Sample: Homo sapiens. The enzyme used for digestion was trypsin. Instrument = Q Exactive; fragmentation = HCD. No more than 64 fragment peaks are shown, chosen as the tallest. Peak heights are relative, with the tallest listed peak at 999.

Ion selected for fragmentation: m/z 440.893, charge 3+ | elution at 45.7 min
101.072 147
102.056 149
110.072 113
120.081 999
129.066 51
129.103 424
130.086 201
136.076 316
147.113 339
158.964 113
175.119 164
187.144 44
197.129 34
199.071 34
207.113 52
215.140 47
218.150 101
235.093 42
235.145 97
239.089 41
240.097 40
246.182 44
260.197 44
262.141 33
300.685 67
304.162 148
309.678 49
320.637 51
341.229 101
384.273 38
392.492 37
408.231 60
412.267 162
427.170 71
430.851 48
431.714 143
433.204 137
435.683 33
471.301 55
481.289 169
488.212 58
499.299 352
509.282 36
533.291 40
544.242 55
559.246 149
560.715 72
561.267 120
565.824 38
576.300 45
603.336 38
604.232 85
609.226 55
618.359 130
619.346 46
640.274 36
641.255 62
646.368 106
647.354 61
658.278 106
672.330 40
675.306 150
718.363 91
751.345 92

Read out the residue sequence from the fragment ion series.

Converting the precursor at m/z 440.893 (3+) to neutral mass gives 1319.657 Da.

y ladder, starting at 19.018 for water plus a proton, read from the C-terminus:
y1 175.119: +156.101 = R
y2 304.162: +129.043 = E
y3 433.204: +129.042 = E
y4 561.267: +128.063 = Q
y5 675.306: +114.039 = N
Last y ion to whole peptide (MH+): 645.36 = a stretch of undetermined residues

b series, read from the N-terminus, beginning at a proton (1.007):
b 341.229: +340.222 = a stretch of undetermined residues
b 412.267: +71.038 = A
b 499.299: +87.032 = S
b 646.368: +147.069 = F

Partial sequence: <gap 340.222>ASFNQEER.

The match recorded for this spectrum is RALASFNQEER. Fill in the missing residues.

Gap 340.222 -> RAL (340.222)
Total: 1319.658 Da calculated, 1319.657 Da from the precursor.

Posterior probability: 99%
Peaks accounted for: 175.119 is y1 +R; 304.162 is y2 +E; 433.204 is y3 +E; 561.267 is y4 +Q; 675.306 is y5 +N; 341.229 is b3 +RAL; 412.267 is b4 +A; 499.299 is b5 +S; 646.368 is b6 +F; 544.242 is y4-NH3; 658.278 is y5-NH3; 481.289 is b5-H2O; 384.273 is a4; 471.301 is a5; 101.072 is immonium Q; 102.056 is immonium E; 120.081 is immonium F
Looks chimeric with: ERSDALNSAIDK (3+, m/z 440.23): 147.113 is y1; 262.141 is y2; 488.212 is b4; 533.291 is y5; 559.246 is b5; 672.330 is b6